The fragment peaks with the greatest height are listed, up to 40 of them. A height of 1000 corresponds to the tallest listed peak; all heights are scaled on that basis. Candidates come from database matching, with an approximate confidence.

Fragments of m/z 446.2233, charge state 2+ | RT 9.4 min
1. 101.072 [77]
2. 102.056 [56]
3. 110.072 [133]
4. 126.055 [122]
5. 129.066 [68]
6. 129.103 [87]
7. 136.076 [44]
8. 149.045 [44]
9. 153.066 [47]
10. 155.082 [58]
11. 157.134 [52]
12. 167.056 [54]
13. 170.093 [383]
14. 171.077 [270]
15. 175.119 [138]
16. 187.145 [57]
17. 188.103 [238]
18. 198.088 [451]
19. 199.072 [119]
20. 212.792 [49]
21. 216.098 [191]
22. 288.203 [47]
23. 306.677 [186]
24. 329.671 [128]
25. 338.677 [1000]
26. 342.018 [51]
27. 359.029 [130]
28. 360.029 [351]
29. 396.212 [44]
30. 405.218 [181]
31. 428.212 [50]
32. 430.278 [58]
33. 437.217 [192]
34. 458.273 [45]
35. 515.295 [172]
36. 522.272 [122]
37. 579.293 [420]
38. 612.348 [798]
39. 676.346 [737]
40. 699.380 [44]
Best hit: QSPGSM(ox)LR (99%)
Calculated monoisotopic mass: 890.4280 Da
Cleavage: one end was not made by the enzyme
Fragment annotation: 175.119 -> y1 | 288.203 -> y2 | 522.272 -> y4 | 579.293 -> y5 | 676.346 -> y6 | 338.677 -> y6 2+ | 216.098 -> b2 | 458.273 -> y4-CH4SO | 515.295 -> y5-CH4SO | 612.348 -> y6-CH4SO | 306.677 -> y6-CH4SO 2+ | 329.671 -> y6-H2O 2+ | 699.380 -> y7-CH4SO | 198.088 -> b2-H2O | 199.072 -> b2-NH3 | 101.072 -> a1 | 188.103 -> a2 | 437.217 -> precursor-H2O 2+ | 155.082 -> internal PG

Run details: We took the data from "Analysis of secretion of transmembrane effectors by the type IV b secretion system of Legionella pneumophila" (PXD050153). Organism(s): Legionella pneumophila. Protease: trypsin. Tandem mass spectra were obtained on Q Exactive by means of HCD fragmentation.